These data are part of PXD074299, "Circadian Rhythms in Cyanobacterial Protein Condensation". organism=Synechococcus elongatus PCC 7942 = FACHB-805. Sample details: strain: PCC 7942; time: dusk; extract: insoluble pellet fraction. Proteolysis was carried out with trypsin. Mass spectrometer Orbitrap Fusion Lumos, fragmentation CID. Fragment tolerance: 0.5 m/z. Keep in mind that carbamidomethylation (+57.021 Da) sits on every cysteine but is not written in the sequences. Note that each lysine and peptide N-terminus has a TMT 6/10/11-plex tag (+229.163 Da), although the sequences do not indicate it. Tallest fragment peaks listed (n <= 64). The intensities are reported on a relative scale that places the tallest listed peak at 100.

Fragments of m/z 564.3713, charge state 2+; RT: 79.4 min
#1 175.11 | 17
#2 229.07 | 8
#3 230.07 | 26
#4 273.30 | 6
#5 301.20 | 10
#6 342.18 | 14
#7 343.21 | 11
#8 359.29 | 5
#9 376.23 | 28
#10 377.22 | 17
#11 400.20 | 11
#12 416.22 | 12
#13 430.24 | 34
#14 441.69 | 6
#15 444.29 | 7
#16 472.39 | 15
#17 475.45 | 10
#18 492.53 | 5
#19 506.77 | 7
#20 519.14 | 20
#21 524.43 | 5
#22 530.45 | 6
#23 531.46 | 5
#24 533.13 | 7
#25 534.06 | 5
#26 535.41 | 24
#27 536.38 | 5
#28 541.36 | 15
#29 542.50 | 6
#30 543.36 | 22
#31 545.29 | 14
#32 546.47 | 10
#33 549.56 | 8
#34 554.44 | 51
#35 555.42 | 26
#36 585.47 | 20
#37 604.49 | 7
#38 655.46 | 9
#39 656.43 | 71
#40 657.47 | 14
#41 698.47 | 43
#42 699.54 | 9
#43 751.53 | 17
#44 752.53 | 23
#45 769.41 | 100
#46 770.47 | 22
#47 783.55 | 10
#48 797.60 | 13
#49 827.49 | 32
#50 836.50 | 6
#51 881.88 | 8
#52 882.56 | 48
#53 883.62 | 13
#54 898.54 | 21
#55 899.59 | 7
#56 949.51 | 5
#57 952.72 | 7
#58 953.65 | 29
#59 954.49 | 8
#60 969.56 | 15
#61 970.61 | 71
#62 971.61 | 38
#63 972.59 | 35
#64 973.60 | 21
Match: AELLILAR, likely / AELLLIAR, long shot
These differ only by I and L, which have the same mass.
Measured neutral mass: 1126.728 Da
Fragment annotation (first sequence): 175.11 [y1]; 359.29 [y3]; 472.39 [y4]; 585.47 [y5]; 698.47 [y6]; 827.49 [y7]; 301.20 [b1]; 430.24 [b2]; 543.36 [b3]; 656.43 [b4]; 769.41 [b5]; 882.56 [b6]; 953.65 [b7]; 229.07 [y2-17]; 342.18 [y3-17]; 751.53 [b5-18]; 273.30 [a1]; 657.47 [b4 isotope]; 699.54 [y6 isotope]; 770.47 [b5 isotope]; 883.62 [b6 isotope]; 954.49 [b7 isotope]